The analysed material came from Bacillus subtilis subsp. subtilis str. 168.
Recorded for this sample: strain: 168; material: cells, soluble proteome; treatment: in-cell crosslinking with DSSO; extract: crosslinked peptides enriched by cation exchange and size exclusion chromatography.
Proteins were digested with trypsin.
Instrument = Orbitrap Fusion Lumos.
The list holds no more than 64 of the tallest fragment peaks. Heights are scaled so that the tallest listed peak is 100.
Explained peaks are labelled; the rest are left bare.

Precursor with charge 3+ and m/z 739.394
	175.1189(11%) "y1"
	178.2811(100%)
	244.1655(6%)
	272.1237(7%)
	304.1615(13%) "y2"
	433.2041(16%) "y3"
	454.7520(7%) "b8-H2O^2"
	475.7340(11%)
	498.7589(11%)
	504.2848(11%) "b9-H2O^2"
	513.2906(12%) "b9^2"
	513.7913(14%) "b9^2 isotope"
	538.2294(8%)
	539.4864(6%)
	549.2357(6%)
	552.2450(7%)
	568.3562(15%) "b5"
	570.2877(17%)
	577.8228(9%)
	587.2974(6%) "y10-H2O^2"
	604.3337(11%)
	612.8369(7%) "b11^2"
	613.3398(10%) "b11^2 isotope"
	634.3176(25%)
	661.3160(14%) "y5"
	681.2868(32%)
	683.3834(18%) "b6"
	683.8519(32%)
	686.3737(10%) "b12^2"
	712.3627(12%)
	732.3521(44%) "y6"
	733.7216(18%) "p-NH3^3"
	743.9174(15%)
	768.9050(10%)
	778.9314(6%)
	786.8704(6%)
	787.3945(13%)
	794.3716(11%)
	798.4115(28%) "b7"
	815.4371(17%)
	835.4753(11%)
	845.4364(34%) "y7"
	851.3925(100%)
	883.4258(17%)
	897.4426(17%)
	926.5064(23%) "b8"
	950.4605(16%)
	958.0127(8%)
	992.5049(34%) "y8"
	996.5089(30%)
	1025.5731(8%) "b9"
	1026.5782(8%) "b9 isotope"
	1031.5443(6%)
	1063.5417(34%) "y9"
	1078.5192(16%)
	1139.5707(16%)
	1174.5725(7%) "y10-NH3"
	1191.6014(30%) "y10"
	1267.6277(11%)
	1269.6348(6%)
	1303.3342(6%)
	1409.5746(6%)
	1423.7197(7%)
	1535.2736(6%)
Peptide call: RIQAVDDKVQAFLALDEER
Conf.: 99%
Theoretical neutral mass: 2215.1597 Da
Explained intensity: 40%
Protein match: Glutamyl-tRNA(Gln) amidotransferase subunit A (gatA, O06491)
Location: 32-50
Organism: Bacillus subtilis
Neutral mass: 2215.160 Da
Residues whose order the peaks leave open: R1-V5, L15-D16